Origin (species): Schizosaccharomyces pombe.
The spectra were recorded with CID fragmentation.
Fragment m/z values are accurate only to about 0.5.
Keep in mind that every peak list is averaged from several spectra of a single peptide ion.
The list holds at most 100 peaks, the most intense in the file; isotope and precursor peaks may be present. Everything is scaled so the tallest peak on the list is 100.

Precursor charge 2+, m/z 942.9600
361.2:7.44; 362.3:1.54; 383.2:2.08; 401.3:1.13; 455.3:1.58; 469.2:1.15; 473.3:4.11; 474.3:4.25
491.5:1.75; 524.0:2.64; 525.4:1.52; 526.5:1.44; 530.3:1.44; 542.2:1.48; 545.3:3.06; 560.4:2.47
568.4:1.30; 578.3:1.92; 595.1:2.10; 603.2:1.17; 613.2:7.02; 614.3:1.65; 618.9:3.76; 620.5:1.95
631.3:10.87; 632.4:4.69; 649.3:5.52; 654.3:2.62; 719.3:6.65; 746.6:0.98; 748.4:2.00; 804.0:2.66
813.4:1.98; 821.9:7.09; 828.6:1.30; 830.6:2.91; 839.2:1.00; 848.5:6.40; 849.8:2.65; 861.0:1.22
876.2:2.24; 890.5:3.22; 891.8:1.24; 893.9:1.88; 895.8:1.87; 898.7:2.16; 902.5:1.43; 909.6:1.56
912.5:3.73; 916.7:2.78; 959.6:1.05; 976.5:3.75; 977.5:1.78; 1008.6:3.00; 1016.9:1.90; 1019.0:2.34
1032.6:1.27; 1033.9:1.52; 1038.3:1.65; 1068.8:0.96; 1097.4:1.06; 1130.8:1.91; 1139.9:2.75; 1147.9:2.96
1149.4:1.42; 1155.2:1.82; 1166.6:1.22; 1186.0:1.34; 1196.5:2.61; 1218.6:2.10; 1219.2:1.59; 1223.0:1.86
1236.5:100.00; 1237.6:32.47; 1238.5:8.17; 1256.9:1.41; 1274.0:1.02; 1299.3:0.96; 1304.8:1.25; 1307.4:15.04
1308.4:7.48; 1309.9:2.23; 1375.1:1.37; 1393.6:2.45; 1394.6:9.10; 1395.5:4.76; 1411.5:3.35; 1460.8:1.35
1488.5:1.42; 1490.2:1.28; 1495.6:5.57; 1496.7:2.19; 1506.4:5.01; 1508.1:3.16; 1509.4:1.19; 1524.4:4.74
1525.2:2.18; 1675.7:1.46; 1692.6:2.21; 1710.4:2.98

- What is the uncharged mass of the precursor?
  First m/z − 1.00728, then × 2: 1883.905 Da.

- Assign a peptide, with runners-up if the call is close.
  ELFTSAPYQESSAIWR
Match confidence: 99%

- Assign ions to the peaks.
  m/z 1236.5: y10
m/z 1237.6: y10 M+1
m/z 1307.4: y11
m/z 631.3: b6-H2O
m/z 1394.6: y12
m/z 1308.4: y11 M+1
m/z 361.2: y2
m/z 821.9: y14++
m/z 719.3: y6
m/z 848.5: y7
m/z 1495.6: y13
m/z 649.3: b6
m/z 1395.5: y12 M+1
m/z 474.3: y3
m/z 473.3: b4-H2O
m/z 618.9: y10++
m/z 976.5: y8
m/z 1411.5: b13
m/z 545.3: y4
m/z 654.3: y11++
m/z 560.4: b5-H2O
m/z 1393.6: b13-H2O
m/z 1692.6: b15-H2O
m/z 1218.6: y10-H2O
m/z 748.4: y13++
m/z 977.5: y8 M+1
m/z 362.3: y2 M+1

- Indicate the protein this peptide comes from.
  Ribosome biogenesis protein erb1 (erb1, O74399), residues 492 to 507.